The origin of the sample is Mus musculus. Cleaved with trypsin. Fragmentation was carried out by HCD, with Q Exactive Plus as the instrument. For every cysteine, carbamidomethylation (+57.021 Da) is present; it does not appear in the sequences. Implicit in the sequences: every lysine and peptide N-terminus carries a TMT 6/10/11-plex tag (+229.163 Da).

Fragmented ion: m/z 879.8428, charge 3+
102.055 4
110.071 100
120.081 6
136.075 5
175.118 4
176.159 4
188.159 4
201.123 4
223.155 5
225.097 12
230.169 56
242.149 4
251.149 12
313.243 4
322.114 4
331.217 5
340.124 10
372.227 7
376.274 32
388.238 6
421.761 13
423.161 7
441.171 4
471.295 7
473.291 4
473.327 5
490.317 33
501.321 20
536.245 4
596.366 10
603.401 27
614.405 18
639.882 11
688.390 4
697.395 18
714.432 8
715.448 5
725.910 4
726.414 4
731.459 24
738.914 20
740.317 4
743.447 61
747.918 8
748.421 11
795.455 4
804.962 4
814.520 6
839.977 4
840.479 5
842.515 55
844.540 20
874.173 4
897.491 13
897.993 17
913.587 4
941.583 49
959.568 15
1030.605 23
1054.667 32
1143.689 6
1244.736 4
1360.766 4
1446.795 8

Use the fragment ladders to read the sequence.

Precursor at m/z 879.8428 and 3+, hence neutral mass 2636.507 Da.

y series read C-terminus first; origin at water plus a proton (19.018):
y1 376.274: +357.256 = K(+229.16)
y2 490.317: +114.043 = N
y3 603.401: +113.084 = L/I
y4 731.459: +128.058 = Q
y5 844.540: +113.081 = L/I
y6 959.568: +115.028 = a gap consistent with D
y7 1030.605: +71.037 = A
y8 1143.689: +113.084 = L/I
y9 1244.736: +101.047 = T
y11 1446.795: +202.059 = a gap (could be A + M, or D + S, in either order)
Last y ion to MH+: 1190.72 = a gap, left open

Start at 1.007 (a proton) and follow the b series from the N-terminus:
b1 331.217: +330.210 = T with the terminal +229.16
b2 388.238: +57.021 = G
b3 501.321: +113.083 = L/I
b4 614.405: +113.084 = L/I
b5 743.447: +129.042 = E
b6 842.515: +99.068 = V
b7 941.583: +99.068 = V
b8 1054.667: +113.084 = L/I

Across the two ladders, b 1054.667 to the complement of y 1446.795: 137.06 = H

Combined: TGLLEVVLH<202.059>TLA<115.028>LQLNK. These steps give only the mass of each gap. L = Leu or Ile.

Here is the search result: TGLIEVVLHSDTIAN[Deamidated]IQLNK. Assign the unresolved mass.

The gap of 202.059 is SD, calculated 202.059.
The gap of 115.028 is N[Deamidated], calculated 115.027.
Peptide mass: 2636.515 Da (calculated).

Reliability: almost certain, 99%
Identified fragments:
110.07  immonium H
743.45  b5
230.17  cleaved tag
842.52  b6
941.58  b7
490.32  y2
376.27  y1
1054.67  b8
603.40  y3
731.46  y4
1030.61  y7
844.54  y5
501.32  b3
738.91  b12-H2O++
614.41  b4
697.40  b11++
897.99  b15++ M+1
959.57  y6
897.49  b15++
251.15  int(LH)
225.10  int(HS)
748.42  b12++ M+1
639.88  b10++
340.12  int(HSD)
596.37  b9++
747.92  b12++
714.43  y4-NH3
1446.80  y11
388.24  b2
1143.69  y8
814.52  a6
715.45  a5
840.48  b14++ M+1
331.22  b1
223.16  int(LH-CO)
473.33  a3
102.06  immonium E
1244.74  y9
795.46  b13-H2O++
839.98  b14++
688.39  b11-H2O++
874.17  precursor-NH3+++
242.15  int(IQ)
441.17  int(HSDT)
473.29  y2-NH3
913.59  a7
322.11  int(HSD-H2O)